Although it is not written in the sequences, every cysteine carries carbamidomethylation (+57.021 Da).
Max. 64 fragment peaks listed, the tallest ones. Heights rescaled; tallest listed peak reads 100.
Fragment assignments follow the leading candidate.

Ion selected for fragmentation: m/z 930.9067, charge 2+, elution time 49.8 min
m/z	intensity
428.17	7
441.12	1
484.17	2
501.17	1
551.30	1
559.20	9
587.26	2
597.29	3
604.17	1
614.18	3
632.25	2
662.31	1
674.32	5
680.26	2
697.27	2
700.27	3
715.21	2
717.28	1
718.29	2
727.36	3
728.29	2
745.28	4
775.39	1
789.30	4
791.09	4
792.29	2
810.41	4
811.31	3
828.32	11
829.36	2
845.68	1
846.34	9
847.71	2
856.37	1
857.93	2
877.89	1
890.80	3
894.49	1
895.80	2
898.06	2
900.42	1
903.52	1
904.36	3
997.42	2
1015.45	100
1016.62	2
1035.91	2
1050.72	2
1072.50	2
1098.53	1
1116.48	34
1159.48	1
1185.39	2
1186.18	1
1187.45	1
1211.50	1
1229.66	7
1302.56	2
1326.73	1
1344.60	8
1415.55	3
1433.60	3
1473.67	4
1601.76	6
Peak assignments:
y4: 428.17
y5 +M: 559.20
y6 +D: 674.32
y7 +D: 789.30
y9 +PE: 1015.45
y10 +T: 1116.48
y11 +L: 1229.66
y12 +D: 1344.60
y13 +E: 1473.67
b6: 632.25
b7 +L: 745.28
b8 +T: 846.34
b10 +PE: 1072.50
b11 +D: 1187.45
b13 +DM: 1433.60
b6-H2O: 614.18
b7-H2O: 727.36
b8-H2O: 828.32
b13-H2O: 1415.55
y9 iso1: 1016.62
Candidate sequences:
1. MQGAEDLTPEDDMPVGR	0.99
Calculated monoisotopic mass: 1859.8030 Da; Bonds covered: 9 of 16; Precursor neutral mass: 1859.799 Da; Order not shown by the fragments: M1-A4, P9-E10, P14-R17

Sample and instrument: Organisms in this study: Mus musculus and Rattus norvegicus. Recorded for this sample: material: brain membrane fraction; treatment: affinity purification with anti-PTPRS; method: Orbitrap Elite, CID top10. The proteins had been digested by trypsin. These are CID spectra. MS2 resolution: low (0.5 m/z tolerance).